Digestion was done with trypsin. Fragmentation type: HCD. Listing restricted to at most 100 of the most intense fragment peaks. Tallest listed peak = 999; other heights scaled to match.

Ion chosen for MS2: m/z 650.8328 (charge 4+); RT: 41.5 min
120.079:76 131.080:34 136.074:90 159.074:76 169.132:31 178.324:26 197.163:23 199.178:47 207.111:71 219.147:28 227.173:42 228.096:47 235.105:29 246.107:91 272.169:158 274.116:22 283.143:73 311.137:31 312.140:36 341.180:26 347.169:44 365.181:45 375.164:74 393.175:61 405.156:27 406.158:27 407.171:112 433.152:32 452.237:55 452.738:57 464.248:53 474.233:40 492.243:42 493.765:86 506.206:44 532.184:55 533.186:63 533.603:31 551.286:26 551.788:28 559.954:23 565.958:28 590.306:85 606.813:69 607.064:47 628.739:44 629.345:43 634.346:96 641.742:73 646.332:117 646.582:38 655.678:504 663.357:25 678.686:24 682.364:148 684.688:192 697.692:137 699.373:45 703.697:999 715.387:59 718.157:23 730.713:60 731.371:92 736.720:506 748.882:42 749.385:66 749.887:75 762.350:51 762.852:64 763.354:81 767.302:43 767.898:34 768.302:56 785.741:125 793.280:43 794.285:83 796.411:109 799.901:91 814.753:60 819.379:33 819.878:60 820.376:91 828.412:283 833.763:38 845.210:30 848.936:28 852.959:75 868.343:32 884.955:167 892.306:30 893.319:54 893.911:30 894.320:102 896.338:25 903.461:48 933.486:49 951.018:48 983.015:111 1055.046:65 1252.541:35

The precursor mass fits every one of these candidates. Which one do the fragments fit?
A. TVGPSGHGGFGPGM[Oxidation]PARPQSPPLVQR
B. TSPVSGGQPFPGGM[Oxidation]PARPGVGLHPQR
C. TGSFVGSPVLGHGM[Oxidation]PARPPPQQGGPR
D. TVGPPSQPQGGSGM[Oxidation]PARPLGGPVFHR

TGSFVGSPVLGHGM[Oxidation]PARPPPQQGGPR, listed as C. Tally of matched b and y ions: 5 for A, 1 for B, 22 for C and 3 for D.

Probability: 99%
Marked peaks: 120.079 -> immonium F, 131.080 -> a2+, 159.074 -> b2+, 228.096 -> b3-H2O+, 246.107 -> b3+, 272.169 -> y2+, 341.180 -> int(VGSP), 365.181 -> a4+, 375.164 -> b4-H2O+, 393.175 -> b4+, 464.248 -> a5+, 474.233 -> b5-H2O+, 492.243 -> b5+, 533.603 -> y15+++, 590.306 -> y17+++, 629.345 -> y12++, 646.332 -> precursor-H2O++++, 646.582 -> precursor-NH3++++, 655.678 -> y19+++, 684.688 -> y20+++, 699.373 -> y14-CH4SO++, 703.697 -> y21+++, 731.371 -> y14++, 736.720 -> y22+++, 767.898 -> y15-CH4SO++, 785.741 -> y23+++, 796.411 -> y16-CH4SO++, 799.901 -> y15++, 814.753 -> y24+++, 828.412 -> y16++, 833.763 -> y25+++, 852.959 -> y17-CH4SO++, 884.955 -> y17++, 933.486 -> y9+, 951.018 -> y19-CH4SO++, 983.015 -> y19++, 1055.046 -> y21++